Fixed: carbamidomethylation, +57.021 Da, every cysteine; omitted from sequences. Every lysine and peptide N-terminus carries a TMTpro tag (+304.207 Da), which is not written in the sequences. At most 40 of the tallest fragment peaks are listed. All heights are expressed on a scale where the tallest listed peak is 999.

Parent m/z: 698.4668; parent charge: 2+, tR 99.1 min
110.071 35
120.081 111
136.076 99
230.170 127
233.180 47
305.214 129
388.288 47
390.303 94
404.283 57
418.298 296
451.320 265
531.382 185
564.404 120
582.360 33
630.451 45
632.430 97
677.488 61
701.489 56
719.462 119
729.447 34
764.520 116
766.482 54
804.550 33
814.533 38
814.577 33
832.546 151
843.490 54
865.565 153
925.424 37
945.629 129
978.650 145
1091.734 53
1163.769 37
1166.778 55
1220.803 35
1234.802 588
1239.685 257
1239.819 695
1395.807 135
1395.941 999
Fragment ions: y1 451.320; y2 582.360; y4 766.482; b1 418.298; b2 531.382; b3 630.451; b4 701.489; b5 814.577; a1 390.303; whole tag 305.214
Interpretation: LIVALMK 70%; or IIVAIMK 15%; or ILVALMK 15%
The sequence fits with Ile and with Leu.
Precursor neutral mass: 1394.919 Da

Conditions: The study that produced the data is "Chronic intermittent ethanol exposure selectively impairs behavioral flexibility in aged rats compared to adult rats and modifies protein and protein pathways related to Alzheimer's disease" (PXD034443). Source species: Rattus norvegicus. Digestion of the proteins employed trypsin. The instrument used was Q Exactive HF.